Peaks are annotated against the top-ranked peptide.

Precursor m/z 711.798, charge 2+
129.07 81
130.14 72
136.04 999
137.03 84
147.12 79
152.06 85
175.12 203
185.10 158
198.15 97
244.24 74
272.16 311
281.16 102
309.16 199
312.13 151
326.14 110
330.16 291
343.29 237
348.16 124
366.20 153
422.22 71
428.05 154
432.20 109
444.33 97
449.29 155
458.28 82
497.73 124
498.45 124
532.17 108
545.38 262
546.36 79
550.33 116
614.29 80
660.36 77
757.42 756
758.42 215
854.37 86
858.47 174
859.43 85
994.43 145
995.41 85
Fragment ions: 175.12 y1 +R; 343.29 y3 +PA; 444.33 y4 +T; 545.38 y5 +T; 660.36 y6 +D; 757.42 y7 +P; 858.47 y8 +T; 326.14 y3-17; 309.16 b3-98; 366.20 b4-98; 546.36 y5 13C; 758.42 y7 13C; 859.43 y8 13C
Potential peptides:
1. (pyro)-QS(ph)QGTTPDTTPAR - strong
Modifications: cyclisation to pyroglutamate on the N-terminus and phosphorylation on S2
Molecular formula: C54H88N17O26P
Bond coverage: 7 of 12
From protein: Ankyrin-2 (Ank2, Q8C8R3)
Protein's organism: Mus musculus
Measured neutral mass: 1421.581 Da
Residues the ladder does not order: Q1-T5, P11-A12

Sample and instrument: Source organism: Mus musculus. Instrument | Orbitrap Fusion Lumos. Fragment tolerance: 0.5 m/z.